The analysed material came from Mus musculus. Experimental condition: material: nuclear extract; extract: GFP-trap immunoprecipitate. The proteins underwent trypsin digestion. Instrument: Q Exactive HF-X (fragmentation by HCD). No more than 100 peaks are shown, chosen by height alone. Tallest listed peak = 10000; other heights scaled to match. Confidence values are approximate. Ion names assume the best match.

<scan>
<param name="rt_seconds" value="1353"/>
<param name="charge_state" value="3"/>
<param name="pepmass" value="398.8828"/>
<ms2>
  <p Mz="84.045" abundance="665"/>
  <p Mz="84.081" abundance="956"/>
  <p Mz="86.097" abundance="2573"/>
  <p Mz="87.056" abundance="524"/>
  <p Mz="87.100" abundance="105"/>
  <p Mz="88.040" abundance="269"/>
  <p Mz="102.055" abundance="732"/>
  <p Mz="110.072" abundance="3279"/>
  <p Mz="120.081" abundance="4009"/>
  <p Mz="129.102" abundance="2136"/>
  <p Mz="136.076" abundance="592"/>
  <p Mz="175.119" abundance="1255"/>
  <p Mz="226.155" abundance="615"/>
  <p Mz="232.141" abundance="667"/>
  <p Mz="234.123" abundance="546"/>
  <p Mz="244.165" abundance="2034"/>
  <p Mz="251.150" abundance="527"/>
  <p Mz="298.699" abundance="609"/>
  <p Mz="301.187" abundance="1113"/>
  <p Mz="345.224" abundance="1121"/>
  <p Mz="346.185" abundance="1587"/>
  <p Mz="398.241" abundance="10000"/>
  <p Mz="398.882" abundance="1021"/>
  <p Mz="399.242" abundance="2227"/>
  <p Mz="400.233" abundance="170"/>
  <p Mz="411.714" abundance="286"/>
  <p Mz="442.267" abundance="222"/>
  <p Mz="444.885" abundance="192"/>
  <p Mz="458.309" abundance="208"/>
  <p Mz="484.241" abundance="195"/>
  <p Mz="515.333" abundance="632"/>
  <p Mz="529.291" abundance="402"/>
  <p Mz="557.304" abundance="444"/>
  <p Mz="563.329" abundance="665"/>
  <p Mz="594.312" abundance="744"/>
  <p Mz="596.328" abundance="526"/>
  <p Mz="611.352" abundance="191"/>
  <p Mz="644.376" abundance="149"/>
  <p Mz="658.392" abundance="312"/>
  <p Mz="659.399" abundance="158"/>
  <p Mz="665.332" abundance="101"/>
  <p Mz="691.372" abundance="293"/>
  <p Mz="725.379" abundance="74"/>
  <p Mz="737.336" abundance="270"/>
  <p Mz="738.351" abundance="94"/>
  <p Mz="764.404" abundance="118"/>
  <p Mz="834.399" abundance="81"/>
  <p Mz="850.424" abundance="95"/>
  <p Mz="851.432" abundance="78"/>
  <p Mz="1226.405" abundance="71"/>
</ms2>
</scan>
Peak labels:
- y1 +R, 175.119
- y2 +G, 232.141
- y3 +L, 345.224
- y4 +L, 458.309
- y5 +G, 515.333
- y6 +E, 644.376
- y9²⁺ +RQE, 529.291
- b6, 737.336
- b7 +L, 850.424
- parent³⁺, 398.882
- immonium E-H2O, 84.045
- immonium L/I, 86.097
- immonium E, 102.055
- immonium H, 110.072
- immonium L/I isotope, 87.100
- b7 isotope, 851.432
Best candidate: HRQEEGLLGR - 99%
PTMs: none; Molecular formula: C49H83N19O16; Precursor error: +0.0 ppm; Matched intensity: 29%; Bonds covered: 7 of 9; Protein's organism: Mus musculus